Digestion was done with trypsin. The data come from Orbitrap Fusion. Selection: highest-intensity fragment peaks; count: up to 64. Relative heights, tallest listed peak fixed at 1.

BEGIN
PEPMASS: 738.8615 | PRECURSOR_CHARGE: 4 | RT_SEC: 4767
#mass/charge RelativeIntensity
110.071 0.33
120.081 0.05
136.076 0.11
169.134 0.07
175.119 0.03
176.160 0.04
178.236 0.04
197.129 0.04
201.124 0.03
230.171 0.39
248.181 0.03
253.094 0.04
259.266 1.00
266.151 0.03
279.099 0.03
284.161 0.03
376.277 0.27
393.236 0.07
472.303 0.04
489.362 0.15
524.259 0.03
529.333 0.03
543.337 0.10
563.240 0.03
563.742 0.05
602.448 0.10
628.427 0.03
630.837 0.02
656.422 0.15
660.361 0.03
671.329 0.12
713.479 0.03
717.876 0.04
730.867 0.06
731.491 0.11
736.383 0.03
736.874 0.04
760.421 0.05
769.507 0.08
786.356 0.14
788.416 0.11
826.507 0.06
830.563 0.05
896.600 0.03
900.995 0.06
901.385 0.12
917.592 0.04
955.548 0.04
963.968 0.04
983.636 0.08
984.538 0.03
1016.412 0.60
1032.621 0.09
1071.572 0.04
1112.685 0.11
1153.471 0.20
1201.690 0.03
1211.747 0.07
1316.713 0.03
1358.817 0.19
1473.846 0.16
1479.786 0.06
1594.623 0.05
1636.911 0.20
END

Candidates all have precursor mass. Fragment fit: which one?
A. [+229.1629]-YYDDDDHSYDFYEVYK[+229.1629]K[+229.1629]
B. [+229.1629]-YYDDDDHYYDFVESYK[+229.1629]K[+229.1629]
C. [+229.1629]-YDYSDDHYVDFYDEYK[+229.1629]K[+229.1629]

B.

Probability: 0.99
Annotated peaks: 110.07 = imm(H); 120.08 = imm(F); 136.08 = imm(Y); 230.17 = tag ion; 253.09 = internal DH; 279.10 = internal YD; 376.28 = y1+; 393.24 = b1+; 671.33 = b3+; 786.36 = b4+; 896.60 = y3+; 901.39 = b5+; 983.64 = y4+; 1016.41 = b6+; 1112.69 = y5+; 1153.47 = b7+; 1211.75 = y6+; 1358.82 = y7+; 1473.85 = y8+; 1594.62 = b10+; 1636.91 = y9+